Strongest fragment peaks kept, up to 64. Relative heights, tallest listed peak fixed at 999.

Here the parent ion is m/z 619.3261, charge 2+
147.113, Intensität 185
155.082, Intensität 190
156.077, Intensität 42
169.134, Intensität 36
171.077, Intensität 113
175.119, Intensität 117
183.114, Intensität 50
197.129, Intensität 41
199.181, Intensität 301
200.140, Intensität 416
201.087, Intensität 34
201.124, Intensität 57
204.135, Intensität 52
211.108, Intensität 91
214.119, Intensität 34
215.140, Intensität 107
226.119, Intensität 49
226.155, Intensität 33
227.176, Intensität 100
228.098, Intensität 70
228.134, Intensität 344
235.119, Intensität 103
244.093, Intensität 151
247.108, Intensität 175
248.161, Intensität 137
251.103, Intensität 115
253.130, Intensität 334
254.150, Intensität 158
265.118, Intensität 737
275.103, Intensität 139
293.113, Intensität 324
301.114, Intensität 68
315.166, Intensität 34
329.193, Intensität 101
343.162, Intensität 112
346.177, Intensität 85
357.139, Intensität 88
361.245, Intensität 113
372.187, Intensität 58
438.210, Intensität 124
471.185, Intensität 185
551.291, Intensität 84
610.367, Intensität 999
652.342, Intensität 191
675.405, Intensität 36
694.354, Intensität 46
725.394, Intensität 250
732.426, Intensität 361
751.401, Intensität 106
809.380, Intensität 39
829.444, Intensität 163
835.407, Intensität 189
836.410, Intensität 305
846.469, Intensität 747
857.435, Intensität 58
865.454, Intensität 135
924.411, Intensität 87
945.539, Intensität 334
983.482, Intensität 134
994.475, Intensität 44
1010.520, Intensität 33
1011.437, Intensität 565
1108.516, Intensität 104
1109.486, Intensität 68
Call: EYVNGSNLITK
Assignment confidence: 0.99
Also possible: none in contention
PTMs: none | Monoisotopic mass: 1236.6350 Da | Precursor mass error: +2.1 ppm | Intensity explained: 31% | Bonds covered: 7 of 10 | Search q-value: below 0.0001 | Protein: SLIT-ROBO Rho GTPase-activating protein 3 (Srgap3, Q812A2) | Residues: 445-455 | Protein's organism: Mus musculus | Neutral mass: 1236.638 Da | Residues the ladder does not order: E1-Y2, S6-L8
Marked peaks: y(8) at 846.469, a(2) at 265.118, y(7) at 732.426, y(9) at 945.539, b(2) at 293.113, y(1) at 147.113, y(8)-NH3 at 829.444, b(2)-H2O at 275.103, y(2) at 248.161, y(3) at 361.245, int GSNL at 372.187, y(6) at 675.405, int SNL at 315.166

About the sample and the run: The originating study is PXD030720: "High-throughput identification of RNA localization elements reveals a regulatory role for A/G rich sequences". Sample species: Mus musculus. Digestion: trypsin. Analysis was carried out on Q Exactive HF. Fragment m/z values are singly charged equivalents where a charge could be assigned, and as recorded otherwise.